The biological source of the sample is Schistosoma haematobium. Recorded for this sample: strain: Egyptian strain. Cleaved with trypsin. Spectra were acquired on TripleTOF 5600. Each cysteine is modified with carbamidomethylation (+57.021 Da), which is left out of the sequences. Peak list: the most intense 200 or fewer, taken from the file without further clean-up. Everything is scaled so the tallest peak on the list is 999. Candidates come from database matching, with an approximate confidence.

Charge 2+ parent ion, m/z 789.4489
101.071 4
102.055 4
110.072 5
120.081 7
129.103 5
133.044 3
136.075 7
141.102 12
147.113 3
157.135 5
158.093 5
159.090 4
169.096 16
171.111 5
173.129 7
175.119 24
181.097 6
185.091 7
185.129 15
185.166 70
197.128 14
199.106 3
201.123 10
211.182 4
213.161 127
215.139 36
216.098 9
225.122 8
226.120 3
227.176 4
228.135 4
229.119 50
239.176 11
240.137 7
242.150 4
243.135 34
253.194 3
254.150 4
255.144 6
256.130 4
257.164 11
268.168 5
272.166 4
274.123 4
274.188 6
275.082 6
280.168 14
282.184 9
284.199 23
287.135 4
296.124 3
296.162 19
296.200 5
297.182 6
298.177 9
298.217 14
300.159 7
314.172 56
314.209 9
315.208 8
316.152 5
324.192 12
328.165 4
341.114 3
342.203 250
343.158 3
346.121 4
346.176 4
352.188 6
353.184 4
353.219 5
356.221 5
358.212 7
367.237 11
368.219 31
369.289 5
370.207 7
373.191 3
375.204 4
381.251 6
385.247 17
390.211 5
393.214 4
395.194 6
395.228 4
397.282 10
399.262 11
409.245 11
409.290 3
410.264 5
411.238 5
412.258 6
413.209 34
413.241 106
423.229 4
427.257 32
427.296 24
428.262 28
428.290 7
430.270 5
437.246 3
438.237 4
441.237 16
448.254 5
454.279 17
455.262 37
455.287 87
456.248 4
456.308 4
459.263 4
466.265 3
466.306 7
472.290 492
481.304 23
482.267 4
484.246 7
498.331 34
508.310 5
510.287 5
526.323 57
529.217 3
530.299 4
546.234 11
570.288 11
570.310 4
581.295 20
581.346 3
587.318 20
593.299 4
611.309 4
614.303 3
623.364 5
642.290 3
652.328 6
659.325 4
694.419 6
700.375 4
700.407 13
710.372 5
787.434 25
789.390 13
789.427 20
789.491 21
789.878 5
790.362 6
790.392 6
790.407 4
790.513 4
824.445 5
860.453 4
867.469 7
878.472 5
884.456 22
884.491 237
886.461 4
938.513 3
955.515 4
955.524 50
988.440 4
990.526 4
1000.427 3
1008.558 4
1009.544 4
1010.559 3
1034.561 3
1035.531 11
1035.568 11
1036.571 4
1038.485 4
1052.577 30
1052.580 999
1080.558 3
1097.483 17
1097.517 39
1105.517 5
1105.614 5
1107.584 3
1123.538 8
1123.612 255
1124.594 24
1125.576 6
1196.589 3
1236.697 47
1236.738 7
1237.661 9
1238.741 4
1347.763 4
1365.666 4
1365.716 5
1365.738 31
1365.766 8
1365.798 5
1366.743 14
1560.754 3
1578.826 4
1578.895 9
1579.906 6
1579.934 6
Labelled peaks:
mz,ion
175.119,y1 +R
274.188,y2 +V
472.290,y4 +PT
587.318,y5 +D
700.407,y6 +L
787.434,y7 +S
884.491,y8 +P
955.524,y9 +A
1052.577,y10 +P
1123.612,y11 +A
1236.697,y12 +I
1365.738,y13 +E
213.161,b2 +LV
342.203,b3 +E
455.287,b4 +I
526.323,b5 +A
694.419,b7 +PA
158.093,y1-NH3
257.164,y2-NH3
358.212,y3-NH3
454.279,y4-H2O
455.262,y4-NH3
570.288,y5-NH3
867.469,y8-NH3
1034.561,y10-H2O
1105.614,y11-H2O
324.192,b3-H2O
508.310,b5-H2O
185.166,a2
314.209,a3
427.296,a4
498.331,a5
141.102,internal-AP-CO
157.135,internal-IA-CO
169.096,internal-AP
173.129,internal-SL-CO
185.091,internal-PS
185.129,internal-IA
201.123,internal-SL
215.139,internal-EI-CO
225.122,internal-EI-H2O
229.119,internal-VE
240.137,internal-APA
243.135,internal-EI
256.130,internal-APS
280.168,internal-PSL-H2O
282.184,internal-IAP
296.162,internal-EIA-H2O
298.177,internal-PSL
314.172,internal-EIA
316.152,internal-SLD
353.184,internal-PAPS
353.219,internal-IAPA
413.241,internal-VEIA
466.265,internal-PAPSL
581.295,internal-PAPSLD
611.309,internal-PSLDPT
102.055,imm E
1366.743,y13 iso1
Putative peptide: LVEIAPAPSLDPTVR
Probability correct: 99%
Mods: none; Elemental formula: C71H120N18O22; Explained intensity: 55%; Backbone bonds with an ion: 12 of 14; From protein: Pyruvate carboxylase (PYC1_1, A0A094ZHZ7); Location: 281-295; Species: Schistosoma haematobium; Order not shown by the fragments: L1-V2, P12-T13